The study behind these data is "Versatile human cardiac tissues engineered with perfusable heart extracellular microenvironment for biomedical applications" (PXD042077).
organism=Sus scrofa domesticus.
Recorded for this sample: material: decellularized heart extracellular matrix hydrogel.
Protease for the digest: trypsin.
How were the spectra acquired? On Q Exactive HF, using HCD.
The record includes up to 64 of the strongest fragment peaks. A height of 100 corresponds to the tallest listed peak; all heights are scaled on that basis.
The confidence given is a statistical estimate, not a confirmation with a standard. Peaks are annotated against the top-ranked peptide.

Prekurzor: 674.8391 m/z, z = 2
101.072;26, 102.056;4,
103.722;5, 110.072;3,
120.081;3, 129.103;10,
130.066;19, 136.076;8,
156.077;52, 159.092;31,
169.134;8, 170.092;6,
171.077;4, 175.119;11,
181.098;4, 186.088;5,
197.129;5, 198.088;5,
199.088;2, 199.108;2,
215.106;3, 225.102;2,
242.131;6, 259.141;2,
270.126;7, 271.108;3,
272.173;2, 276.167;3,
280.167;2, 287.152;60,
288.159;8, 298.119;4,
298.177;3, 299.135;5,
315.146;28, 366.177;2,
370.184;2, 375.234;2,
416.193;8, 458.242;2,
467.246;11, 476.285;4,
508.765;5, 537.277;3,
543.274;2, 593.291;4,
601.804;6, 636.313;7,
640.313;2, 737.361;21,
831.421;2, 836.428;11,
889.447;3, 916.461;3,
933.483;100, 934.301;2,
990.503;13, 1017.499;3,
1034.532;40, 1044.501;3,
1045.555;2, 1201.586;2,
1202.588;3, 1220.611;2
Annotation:
175.12 y1
276.17 y2
375.23 y3
476.29 y4
636.31 y5
737.36 y6
836.43 y7
933.48 y8
467.25 y8++
1034.53 y9
1220.61 y10
315.15 b2
416.19 b3
259.14 y2-NH3
916.46 y8-NH3
458.24 y8-H2O++
1017.50 y9-NH3
508.77 y9-H2O++
601.80 y10-H2O++
101.07 a1
287.15 a2
169.13 int. PV-CO
181.10 int. TP-H2O
197.13 int. PV
199.11 int. TP
280.17 int. TPV-H2O
298.18 int. TPV
159.09 W immonium
Proposed peptides:
* (+57.02)-AWTPVTC(+57.02)TVTR | fairly high
Mods: carbamidomethylation on the N-terminus and carbamidomethylation on C7; Molecular formula: C58H93N17O18S; Matched intensity: 66%; Bond coverage: 10 of 10; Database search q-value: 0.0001; Observed mass: 1347.664 Da; Residues the ladder does not order: none